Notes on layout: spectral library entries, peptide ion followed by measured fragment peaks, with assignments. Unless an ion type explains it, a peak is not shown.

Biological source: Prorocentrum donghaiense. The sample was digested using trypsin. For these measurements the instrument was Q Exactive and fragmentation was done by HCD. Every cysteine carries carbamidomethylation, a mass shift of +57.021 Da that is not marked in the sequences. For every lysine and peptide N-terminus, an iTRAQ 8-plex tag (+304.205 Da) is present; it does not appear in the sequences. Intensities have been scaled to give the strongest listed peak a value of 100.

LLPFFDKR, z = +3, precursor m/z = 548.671
175.1189 35 y1
304.2105 98 y2(2+)
305.2093 50 intact tag
390.2975 12 a1
418.2934 100 b1
531.3775 46 b2
557.3199 30 y6(2+)
607.4175 21 y2
613.8613 9 y7(2+)
1113.6299 20 y6
ID confidence: 90%

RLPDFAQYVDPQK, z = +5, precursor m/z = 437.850
101.0712 29 Imm-Q
136.0755 100 Imm-Y
185.0921 12 int(PD-CO)
213.0859 9 int(PD)
226.1183 10 int(PQ)
231.1600 4 b1(2+)
305.2092 8 intact tag
330.2035 9 y3-NH3(2+)
338.7166 20 y3(2+)
393.7403 97 b4(2+)
451.3143 51 y1
461.3093 5 b1
467.2752 30 b5(2+)
502.7931 38 b6(2+)
557.3641 4 b2-NH3
562.3477 23 y2-NH3
566.8221 39 b7(2+)
579.3729 10 y2
639.8385 5 b8-NH3(2+)
676.4249 8 y3
786.4734 10 b4
933.5419 5 b5
976.5833 6 a6
1004.5804 11 b6
1132.6387 6 b7
ID confidence: 99%

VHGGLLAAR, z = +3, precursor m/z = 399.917
110.0714 100 Imm-H
158.0923 4 y1-NH3
175.1189 19 y1
271.1727 5 b2(2+)
299.6809 4 b3(2+)
317.1934 2 y3
328.1931 5 b4(2+)
376.2840 4 a1
404.2778 20 b1
430.2756 4 y4
657.4007 16 y7
ID confidence: 99%

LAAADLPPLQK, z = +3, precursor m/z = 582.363
183.1495 17 int(LP-CO)
195.1120 4 int(PP)
211.1441 4 int(LP)
305.2088 19 intact tag
329.1435 5 int(AAAD)
390.2975 10 a1
395.2598 15 y4(2+)
418.2938 47 b1
436.2569 4 int(PPLQ)
443.7847 62 y5(2+)
451.3150 48 y1
489.3316 32 b2
560.3657 20 b3
562.3472 13 y2-NH3
579.3741 15 y2
631.3998 10 b4
692.4556 14 y3
746.4326 100 b5
789.5109 33 y4
859.5120 23 b6
886.5639 13 y5
ID confidence: 99%

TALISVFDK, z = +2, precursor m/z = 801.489
305.2105 39 intact tag
406.2576 44 b1
449.2994 10 a2
451.3165 100 y1
459.2848 20 b2-H2O
477.2961 76 b2
562.3843 24 a3
566.3463 16 y2
590.3796 91 b3
703.4615 44 b4
713.4128 25 y3
772.4879 22 b5-H2O
790.4924 23 b5
792.4896 11 prec-H2O(2+)
812.4780 10 y4
871.5547 20 b6-H2O
899.5136 31 y5
1012.5930 14 y6
1151.6559 17 b8
1196.7102 13 y8
ID confidence: 99%

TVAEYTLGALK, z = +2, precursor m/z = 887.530
305.2091 9 intact tag
406.2581 71 b1
451.3145 100 y1
477.3311 17 a2
487.3145 33 b2-H2O
505.3260 71 b2
548.3683 11 a3
564.3990 34 y2
576.3619 53 b3
635.4332 15 y3
677.4077 9 a4
692.4549 44 y4
705.4029 64 b4
805.5485 13 y5
906.5848 9 y6
951.5079 16 b6-H2O
969.5136 38 b6
1139.6261 35 b8
1210.6462 18 b9
1368.8069 10 y10
ID confidence: 99%